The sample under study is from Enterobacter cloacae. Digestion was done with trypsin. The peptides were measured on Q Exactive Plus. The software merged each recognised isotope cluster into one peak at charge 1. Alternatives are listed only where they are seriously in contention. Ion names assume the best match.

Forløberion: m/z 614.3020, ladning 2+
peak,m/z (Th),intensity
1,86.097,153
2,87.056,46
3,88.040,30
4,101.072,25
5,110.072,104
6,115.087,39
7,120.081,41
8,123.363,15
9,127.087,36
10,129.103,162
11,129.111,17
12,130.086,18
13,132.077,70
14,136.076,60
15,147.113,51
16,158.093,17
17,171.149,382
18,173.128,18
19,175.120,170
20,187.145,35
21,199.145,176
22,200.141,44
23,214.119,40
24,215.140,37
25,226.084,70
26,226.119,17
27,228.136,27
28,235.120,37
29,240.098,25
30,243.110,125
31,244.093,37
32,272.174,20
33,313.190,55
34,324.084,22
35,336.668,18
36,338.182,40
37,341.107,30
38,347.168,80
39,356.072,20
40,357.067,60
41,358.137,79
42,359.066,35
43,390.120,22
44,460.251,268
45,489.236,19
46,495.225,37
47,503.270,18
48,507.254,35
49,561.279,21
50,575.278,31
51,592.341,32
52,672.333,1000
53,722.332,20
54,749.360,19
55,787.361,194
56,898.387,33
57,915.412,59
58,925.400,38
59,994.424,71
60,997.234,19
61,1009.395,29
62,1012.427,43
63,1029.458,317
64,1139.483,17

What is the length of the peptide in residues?
The peptide has 11 residues.

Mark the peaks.
y1 at 175.12 | y3 at 347.17 | y4 at 460.25 | y5 at 575.28 | y6 at 672.33 | y6++ at 336.67 | y7 at 787.36 | y8 at 915.41 | y9 at 1029.46 | b2 at 199.15 | b3 at 313.19 | y1-NH3 at 158.09 | y8-NH3 at 898.39 | y9-NH3 at 1012.43 | a2 at 171.15 | VN internal at 214.12 | NQ internal at 243.11 | QD internal at 244.09 | NQD internal at 358.14 | imm L/I at 86.10 | imm N at 87.06 | imm D at 88.04 | imm Q at 101.07

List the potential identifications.
VVNQDPDIGDR
Estimated confidence: secure
Other contenders: -

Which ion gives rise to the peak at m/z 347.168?
m/z 347.168 is assigned as y3, that is, the last 3 residues (GDR), charge 1+.

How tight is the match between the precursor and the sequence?
Calculated m/z: 614.3018; error: +0.3 ppm.

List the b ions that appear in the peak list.
b2 and b3.

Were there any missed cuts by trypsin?
Count: 0.